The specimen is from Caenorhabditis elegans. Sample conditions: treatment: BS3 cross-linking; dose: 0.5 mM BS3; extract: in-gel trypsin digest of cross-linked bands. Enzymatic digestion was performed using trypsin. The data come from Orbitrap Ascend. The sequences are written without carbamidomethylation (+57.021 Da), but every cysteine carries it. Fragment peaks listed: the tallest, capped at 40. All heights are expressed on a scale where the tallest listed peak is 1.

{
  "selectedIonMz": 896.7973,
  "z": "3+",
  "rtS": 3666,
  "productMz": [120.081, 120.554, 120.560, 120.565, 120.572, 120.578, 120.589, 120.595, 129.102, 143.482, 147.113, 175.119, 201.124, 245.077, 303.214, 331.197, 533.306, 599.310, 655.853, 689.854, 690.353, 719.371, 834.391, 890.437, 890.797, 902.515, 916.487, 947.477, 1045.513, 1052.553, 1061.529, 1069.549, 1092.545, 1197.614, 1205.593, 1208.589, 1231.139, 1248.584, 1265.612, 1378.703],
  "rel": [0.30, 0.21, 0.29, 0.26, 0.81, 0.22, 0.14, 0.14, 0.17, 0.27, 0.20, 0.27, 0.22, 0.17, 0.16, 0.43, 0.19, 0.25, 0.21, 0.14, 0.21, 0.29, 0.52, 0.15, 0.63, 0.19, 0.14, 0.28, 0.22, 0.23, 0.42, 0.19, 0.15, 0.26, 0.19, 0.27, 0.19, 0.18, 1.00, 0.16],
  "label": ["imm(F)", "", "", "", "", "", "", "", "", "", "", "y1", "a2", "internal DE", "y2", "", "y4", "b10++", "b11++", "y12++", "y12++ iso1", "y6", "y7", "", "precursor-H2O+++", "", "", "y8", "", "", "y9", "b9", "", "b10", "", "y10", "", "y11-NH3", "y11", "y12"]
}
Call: EVDEINKQLQLLGFNIDADTEKR
Probability: 99%
PTMs: none
Theoretical neutral mass: 2687.3766 Da
Mass error: -2.4 ppm
Explained intensity: 58%
Cleavages seen: 12 of 22
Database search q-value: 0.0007
Protein: Mitotic chromosome and X-chromosome-associated protein mix-1 (mix-1, Q09591)
Protein positions: 456-478
Neutral mass: 2687.370 Da
Stretches of unproven order: E1-L9, A18-D19, T20-E21